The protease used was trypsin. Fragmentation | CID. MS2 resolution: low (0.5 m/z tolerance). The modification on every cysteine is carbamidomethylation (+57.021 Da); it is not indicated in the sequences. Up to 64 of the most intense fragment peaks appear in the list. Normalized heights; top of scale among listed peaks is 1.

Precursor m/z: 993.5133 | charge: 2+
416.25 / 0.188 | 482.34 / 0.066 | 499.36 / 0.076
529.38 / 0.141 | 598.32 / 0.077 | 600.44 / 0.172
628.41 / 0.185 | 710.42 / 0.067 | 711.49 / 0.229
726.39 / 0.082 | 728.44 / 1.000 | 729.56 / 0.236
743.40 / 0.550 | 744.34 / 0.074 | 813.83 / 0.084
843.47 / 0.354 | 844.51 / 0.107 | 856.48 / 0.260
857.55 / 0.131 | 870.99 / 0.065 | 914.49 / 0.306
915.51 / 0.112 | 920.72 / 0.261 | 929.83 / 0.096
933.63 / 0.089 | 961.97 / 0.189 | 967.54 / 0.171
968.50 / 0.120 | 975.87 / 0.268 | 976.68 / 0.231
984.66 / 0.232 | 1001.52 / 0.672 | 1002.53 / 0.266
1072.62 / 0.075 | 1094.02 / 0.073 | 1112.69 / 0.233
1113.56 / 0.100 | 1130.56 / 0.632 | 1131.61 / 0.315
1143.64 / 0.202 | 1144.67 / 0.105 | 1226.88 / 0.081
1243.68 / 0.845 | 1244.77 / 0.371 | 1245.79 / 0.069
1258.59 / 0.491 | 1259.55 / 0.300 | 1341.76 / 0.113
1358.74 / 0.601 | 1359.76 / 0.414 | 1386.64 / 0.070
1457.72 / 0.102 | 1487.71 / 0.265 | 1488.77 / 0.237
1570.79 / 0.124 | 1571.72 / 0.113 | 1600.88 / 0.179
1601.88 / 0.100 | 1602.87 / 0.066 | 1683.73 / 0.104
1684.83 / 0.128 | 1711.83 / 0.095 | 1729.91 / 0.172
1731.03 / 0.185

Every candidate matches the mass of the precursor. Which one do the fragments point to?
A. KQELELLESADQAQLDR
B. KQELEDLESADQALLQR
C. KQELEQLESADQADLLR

B, peptide KQELEDLESADQALLQR.

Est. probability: 99%
Peak identities: 416.25 is y3, 529.38 is y4, 600.44 is y5, 728.44 is y6, 843.47 is y7, 914.49 is y8, 1001.52 is y9, 1130.56 is y10, 1243.68 is y11, 1358.74 is y12, 1487.71 is y13, 1600.88 is y14, 1729.91 is y15, 499.36 is b4, 628.41 is b5, 743.40 is b6, 856.48 is b7, 1072.62 is b9, 1143.64 is b10, 1258.59 is b11, 1386.64 is b12, 1457.72 is b13, 1570.79 is b14, 1683.73 is b15, 710.42 is y6-H2O, 711.49 is y6-NH3, 1341.76 is y12-NH3, 1711.83 is y15-H2O, 482.34 is b4-NH3, 726.39 is b6-NH3, 967.54 is b8-H2O, 984.66 is precursor-H2O(2+), 729.56 is y6+i, 844.51 is y7+i, 857.55 is b7+i, 915.51 is y8+i, 1002.53 is y9+i, 1131.61 is y10+i, 1144.67 is b10+i, 1244.77 is y11+i, 1259.55 is b11+i, 1359.76 is y12+i, 1488.77 is y13+i, 1571.72 is b14+i, 1601.88 is y14+i, 1684.83 is b15+i, 1731.03 is y15+i